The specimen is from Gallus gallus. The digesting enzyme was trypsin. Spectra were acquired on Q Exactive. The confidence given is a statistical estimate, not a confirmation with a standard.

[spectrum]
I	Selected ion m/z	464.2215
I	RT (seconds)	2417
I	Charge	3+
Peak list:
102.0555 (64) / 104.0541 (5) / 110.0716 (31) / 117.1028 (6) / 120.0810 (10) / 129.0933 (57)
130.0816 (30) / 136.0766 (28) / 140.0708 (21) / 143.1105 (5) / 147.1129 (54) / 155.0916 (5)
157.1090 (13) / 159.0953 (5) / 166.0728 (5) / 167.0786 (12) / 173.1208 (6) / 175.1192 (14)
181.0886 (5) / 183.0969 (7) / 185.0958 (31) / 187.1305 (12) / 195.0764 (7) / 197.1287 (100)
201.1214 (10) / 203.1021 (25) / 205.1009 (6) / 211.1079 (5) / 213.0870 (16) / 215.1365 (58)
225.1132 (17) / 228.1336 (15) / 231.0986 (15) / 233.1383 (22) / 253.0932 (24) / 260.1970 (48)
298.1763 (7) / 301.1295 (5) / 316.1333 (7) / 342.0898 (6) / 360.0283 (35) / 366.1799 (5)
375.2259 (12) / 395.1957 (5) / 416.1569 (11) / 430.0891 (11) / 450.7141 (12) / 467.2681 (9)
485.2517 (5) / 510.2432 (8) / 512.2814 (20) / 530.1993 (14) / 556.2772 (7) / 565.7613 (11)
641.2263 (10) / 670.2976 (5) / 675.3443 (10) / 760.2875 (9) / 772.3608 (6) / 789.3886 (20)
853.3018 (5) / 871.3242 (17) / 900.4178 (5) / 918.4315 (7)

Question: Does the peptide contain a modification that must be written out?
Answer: No, none to report.

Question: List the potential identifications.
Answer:
#1 ELETENYHDIK [firm]

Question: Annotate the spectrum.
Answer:
m/z 102.0555: a(1)
m/z 110.0716: imm. H
m/z 136.0766: imm. Y
m/z 147.1129: y(1)
m/z 215.1365: a(2)
m/z 260.1970: y(2)
m/z 366.1799: HDI internal
m/z 375.2259: y(3)
m/z 395.1957: y(6)²⁺
m/z 416.1569: YHD internal
m/z 450.7141: y(7)-H2O²⁺
m/z 510.2432: y(8)²⁺
m/z 512.2814: y(4)
m/z 530.1993: NYHD internal
m/z 565.7613: y(9)-H2O²⁺
m/z 675.3443: y(5)
m/z 772.3608: y(6)-NH3
m/z 789.3886: y(6)
m/z 900.4178: y(7)-H2O
m/z 918.4315: y(7)

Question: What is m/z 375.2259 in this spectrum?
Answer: At m/z 375.2259: y(3), corresponding to the last 3 residues (DIK), charge 1+.